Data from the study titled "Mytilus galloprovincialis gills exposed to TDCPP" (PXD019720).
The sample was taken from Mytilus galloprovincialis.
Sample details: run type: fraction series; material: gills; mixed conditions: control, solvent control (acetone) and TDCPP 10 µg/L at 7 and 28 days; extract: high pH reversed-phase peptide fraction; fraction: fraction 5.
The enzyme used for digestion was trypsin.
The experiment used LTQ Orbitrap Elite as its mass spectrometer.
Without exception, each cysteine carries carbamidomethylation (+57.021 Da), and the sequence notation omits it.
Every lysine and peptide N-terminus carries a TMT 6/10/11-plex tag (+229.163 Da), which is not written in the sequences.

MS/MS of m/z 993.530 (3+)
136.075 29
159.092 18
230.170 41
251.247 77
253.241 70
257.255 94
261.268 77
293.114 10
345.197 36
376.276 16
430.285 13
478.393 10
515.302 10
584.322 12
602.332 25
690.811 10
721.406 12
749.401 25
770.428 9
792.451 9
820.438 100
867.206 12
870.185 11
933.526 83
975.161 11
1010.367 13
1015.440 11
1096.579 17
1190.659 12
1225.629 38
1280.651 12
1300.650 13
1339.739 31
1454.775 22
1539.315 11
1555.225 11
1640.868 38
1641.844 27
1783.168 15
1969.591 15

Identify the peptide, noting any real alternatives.
DIGSFALYEIWDSEENFKK
Reliability: near certain, 99%

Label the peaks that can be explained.
imm Y = 136.075, imm W = 159.092, whole tag = 230.170, internal YE = 293.114, b1 = 345.197, y1 = 376.276, a2 = 430.285, b3 = 515.302, b4-H2O = 584.322, b4 = 602.332, a5 = 721.406, b5 = 749.401, b6 = 820.438, b7 = 933.526, b8 = 1096.579, b9 = 1225.629, y8 = 1454.775, y9 = 1640.868

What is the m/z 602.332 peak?
For m/z 602.332, the assignment is b4: the first 4 residues (DIGS), charge 1+.

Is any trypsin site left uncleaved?
Missed after K18; count 1.

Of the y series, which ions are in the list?
y1, y8 and y9.

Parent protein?
EF-hand domain-containing protein (MGAL_10B051891, A0A8B6DN95), residues 272 to 290.